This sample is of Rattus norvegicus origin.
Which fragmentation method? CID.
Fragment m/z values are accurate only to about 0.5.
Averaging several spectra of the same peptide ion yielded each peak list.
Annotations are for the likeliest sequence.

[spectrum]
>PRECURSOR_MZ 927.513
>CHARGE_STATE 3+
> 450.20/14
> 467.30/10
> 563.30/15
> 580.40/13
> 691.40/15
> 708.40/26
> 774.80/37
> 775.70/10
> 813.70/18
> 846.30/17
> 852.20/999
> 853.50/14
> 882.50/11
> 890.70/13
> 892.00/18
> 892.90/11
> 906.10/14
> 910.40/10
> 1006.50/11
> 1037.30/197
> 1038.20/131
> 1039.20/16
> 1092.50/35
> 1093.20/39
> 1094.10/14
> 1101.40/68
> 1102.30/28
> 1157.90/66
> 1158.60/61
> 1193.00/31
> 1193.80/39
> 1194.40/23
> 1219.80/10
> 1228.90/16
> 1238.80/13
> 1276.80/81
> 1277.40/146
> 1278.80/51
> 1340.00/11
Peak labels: 852.20 y_23+++; 1037.30 y_18++; 1277.40 y_23++; 1101.40 y_19++; 1157.90 y_20++; 774.80 y_13++; 1193.00 y_21++; 708.40 b_7
Likeliest peptide: LNPAALQPVLTDPTLHELYVISTFK (fairly high)
Formula: C130H206N30O37
Protein's organism: Rattus norvegicus